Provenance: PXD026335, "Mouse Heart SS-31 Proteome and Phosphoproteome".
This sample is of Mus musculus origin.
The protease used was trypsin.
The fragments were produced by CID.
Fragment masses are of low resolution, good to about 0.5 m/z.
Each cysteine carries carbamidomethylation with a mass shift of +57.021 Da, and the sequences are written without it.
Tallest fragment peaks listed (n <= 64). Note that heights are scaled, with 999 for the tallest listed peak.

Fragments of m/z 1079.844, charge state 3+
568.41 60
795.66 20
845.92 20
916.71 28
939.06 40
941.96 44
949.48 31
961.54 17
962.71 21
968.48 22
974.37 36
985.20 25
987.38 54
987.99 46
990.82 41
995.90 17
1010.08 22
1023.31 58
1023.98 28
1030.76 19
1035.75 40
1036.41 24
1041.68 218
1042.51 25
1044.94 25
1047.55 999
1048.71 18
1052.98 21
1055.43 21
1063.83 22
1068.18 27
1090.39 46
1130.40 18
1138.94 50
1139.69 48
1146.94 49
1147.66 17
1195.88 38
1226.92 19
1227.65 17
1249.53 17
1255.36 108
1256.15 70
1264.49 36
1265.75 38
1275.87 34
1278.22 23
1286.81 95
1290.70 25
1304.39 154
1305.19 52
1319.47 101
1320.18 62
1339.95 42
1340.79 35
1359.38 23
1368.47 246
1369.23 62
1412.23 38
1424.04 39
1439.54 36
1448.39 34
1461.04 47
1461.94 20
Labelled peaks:
568.41	y5
1304.39	y23^2
1368.47	y25^2 +GA
961.54	b10
1264.49	b13 +STD
1255.36	y23-H3PO4^2
1290.70	y24-H3PO4^2
1319.47	y25-H3PO4^2
1041.68	b21-H2O^2
1286.81	b25-H3PO4^2
1047.55	precursor-H3PO4^3
Interpretation: IGFGQGAGCLSTDTGEHLGLQFQQS(ph)PKPAR
Reliability: 85%
Other contenders: IGFGQGAGCLSTDT(ph)GEHLGLQFQQSPKPAR - 5%
Modifications: phosphorylation on S25
Formula: C136H214N41O47PS
Protein match: Cysteine and glycine-rich protein 3 (Csrp3, P50462)
Protein positions: 71-100
Protein's organism: Mus musculus
Measured neutral mass: 3236.510 Da
Termini: one end was not made by the enzyme